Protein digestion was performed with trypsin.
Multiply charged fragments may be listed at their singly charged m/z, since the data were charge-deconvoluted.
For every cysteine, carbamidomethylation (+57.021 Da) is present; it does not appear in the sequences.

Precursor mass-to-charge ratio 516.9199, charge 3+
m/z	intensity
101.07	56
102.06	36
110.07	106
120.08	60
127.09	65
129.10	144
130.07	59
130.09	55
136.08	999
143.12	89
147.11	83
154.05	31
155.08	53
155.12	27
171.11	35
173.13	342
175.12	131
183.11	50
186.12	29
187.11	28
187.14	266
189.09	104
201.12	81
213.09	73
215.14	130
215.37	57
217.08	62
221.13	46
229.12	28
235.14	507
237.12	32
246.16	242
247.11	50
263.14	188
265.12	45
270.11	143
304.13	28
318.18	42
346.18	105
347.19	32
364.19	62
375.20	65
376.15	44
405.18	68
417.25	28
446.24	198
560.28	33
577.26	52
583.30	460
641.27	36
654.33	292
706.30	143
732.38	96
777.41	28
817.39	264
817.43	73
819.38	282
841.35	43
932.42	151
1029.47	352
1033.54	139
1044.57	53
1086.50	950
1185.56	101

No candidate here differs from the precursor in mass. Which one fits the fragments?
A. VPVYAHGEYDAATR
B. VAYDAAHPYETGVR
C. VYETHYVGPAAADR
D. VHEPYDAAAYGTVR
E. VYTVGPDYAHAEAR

E = VYTVGPDYAHAEAR. Counting the matched b and y ions gives 1 for A, 2 for B, 2 for C, 1 for D and 13 for E.

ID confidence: 0.99
Peaks accounted for:
175.12 → y(1)
246.16 → y(2)
375.20 → y(3)
446.24 → y(4)
583.30 → y(5)
654.33 → y(6)
817.39 → y(7)
932.42 → y(8)
1029.47 → y(9)
1086.50 → y(10)
1185.56 → y(11)
263.14 → b(2)
364.19 → b(3)
346.18 → b(3)-18
235.14 → a(2)
127.09 → int GP-28
155.08 → int GP
173.13 → int TV-28
183.11 → int TV-18
201.12 → int TV
213.09 → int PD
237.12 → int YT-28
247.11 → int YT-18
265.12 → int YT
270.11 → int GPD
376.15 → int PDY
102.06 → imm(E)
110.07 → imm(H)
136.08 → imm(Y)